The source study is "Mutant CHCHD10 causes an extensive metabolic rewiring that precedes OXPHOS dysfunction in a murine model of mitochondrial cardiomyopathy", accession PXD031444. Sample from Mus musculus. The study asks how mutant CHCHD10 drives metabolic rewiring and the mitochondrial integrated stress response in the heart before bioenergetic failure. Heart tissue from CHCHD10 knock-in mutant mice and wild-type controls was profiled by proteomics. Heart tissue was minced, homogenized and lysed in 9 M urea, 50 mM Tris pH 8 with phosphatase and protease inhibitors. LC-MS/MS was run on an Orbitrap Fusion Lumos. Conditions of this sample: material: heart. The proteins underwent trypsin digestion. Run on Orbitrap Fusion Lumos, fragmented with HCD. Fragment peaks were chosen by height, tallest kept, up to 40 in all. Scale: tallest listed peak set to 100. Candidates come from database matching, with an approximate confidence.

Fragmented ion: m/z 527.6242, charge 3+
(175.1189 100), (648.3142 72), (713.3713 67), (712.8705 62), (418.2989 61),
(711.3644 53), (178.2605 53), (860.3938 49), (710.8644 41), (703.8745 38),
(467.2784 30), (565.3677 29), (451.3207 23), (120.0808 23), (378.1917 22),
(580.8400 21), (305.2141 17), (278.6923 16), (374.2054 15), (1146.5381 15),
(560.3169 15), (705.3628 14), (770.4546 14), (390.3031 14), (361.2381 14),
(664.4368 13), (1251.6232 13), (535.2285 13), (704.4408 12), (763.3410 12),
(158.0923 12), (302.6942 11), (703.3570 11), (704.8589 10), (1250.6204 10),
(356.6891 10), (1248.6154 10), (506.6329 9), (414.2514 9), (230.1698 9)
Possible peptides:
1) [+304.2071]-LFRPDLNMDR | 99%
Mods: a TMTpro tag on the N-terminus
Chemical formula: C63[13C]7H114N18[15N]2O19S
Calculated mass: 1579.8465 Da
Precursor mass error: +2.7 ppm
Cleavages seen: 8 of 9
Protein's organism: Mus musculus
Precursor neutral mass: 1579.851 Da
Order not shown by the fragments: M8-D9
Explained peaks: 120.0808 = imm(F); 158.0923 = y1-NH3+; 175.1189 = y1+; 305.2141 = tag ion; 361.2381 = b3++; 390.3031 = a1+; 418.2989 = b1+; 467.2784 = b5++; 535.2285 = y4+; 565.3677 = b2+; 580.8400 = b7++; 648.3142 = y5+; 703.8745 = b9++; 704.4408 = b3-NH3+; 763.3410 = y6+; 860.3938 = y7+; 1146.5381 = y9-NH3+